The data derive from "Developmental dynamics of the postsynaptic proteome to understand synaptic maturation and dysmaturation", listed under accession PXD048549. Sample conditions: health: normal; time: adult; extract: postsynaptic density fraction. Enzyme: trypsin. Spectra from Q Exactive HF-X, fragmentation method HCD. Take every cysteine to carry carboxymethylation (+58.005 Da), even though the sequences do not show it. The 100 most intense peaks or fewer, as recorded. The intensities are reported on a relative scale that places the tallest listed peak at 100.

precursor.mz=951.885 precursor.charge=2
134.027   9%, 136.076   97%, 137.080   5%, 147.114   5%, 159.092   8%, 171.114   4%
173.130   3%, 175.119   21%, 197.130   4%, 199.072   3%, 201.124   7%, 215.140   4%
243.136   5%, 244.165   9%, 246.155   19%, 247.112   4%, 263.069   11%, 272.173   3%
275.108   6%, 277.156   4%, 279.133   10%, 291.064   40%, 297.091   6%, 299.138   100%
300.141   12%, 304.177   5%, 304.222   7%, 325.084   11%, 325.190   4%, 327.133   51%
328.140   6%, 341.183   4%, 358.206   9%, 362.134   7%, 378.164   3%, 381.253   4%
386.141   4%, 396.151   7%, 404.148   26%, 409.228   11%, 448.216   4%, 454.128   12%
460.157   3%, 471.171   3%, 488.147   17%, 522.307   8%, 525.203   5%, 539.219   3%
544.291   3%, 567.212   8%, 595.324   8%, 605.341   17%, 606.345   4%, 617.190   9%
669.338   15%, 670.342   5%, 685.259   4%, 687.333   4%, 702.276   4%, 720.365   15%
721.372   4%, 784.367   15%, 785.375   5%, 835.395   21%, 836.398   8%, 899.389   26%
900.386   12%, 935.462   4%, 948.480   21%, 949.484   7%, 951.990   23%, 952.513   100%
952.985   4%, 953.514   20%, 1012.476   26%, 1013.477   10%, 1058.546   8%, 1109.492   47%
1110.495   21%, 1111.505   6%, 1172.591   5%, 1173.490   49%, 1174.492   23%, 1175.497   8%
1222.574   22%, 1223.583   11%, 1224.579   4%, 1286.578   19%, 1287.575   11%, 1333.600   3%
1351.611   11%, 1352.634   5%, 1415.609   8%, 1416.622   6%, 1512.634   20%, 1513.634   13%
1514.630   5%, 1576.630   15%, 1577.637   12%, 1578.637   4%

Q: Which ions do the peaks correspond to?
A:
m/z 299.14: a(2)
m/z 136.08: immonium Y
m/z 327.13: b(2)
m/z 1173.49: y(9)
m/z 1109.49: y(9)-CH4SO
m/z 291.06: int CE
m/z 899.39: y(7)
m/z 404.15: int CEL
m/z 1012.48: y(8)
m/z 1174.49: y(9) iso1
m/z 1222.57: y(10)-CH4SO
m/z 948.48: y(8)-CH4SO
m/z 1110.50: y(9)-CH4SO iso1
m/z 175.12: y(1)
m/z 835.40: y(7)-CH4SO
m/z 1512.63: y(12)-CH4SO
m/z 1286.58: y(10)
m/z 246.16: y(2)
m/z 488.15: b(3)
m/z 605.34: y(5)-CH4SO
m/z 720.37: y(6)-CH4SO
m/z 669.34: y(5)
m/z 784.37: y(6)
m/z 1576.63: y(12)
m/z 1513.63: y(12)-CH4SO iso1
m/z 1577.64: y(12) iso1
m/z 900.39: y(7) iso1
m/z 454.13: int YCE
m/z 300.14: a(2) iso1
m/z 1223.58: y(10)-CH4SO iso1
m/z 263.07: int DM[+15.9949]
m/z 1351.61: y(11)-CH4SO
m/z 325.08: int YC
m/z 1287.58: y(10) iso1
m/z 1013.48: y(8) iso1
m/z 617.19: b(4)
m/z 836.40: y(7)-CH4SO iso1
m/z 567.21: int YCEL
m/z 1415.61: y(11)
m/z 522.31: y(4)
m/z 1175.50: y(9) iso2
m/z 949.48: y(8)-CH4SO iso1
m/z 1111.51: y(9)-CH4SO iso2
m/z 275.11: int LC
m/z 328.14: b(2) iso1
m/z 297.09: int YC-CO
m/z 1416.62: y(11) iso1
m/z 785.38: y(6) iso1
m/z 137.08: immonium Y iso1
m/z 1514.63: y(12)-CH4SO iso2
m/z 670.34: y(5) iso1
m/z 243.14: int EL
m/z 1578.64: y(12) iso2
m/z 215.14: int EL-CO
m/z 721.37: y(6)-CH4SO iso1
m/z 1224.58: y(10)-CH4SO iso2
m/z 606.35: y(5)-CH4SO iso1
m/z 277.16: int LY
m/z 247.11: int LC-CO
m/z 539.22: int DM[+15.9949]LY
m/z 460.16: a(3)

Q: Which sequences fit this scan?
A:
1. YYCELCLDDM[+15.9949]LYAR [99%]

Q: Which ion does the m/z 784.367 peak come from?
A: m/z 784.367 is assigned as y(6), that is, the last 6 residues (DMLYAR), charge 1+.

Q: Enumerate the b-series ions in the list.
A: b2, b3 and b4.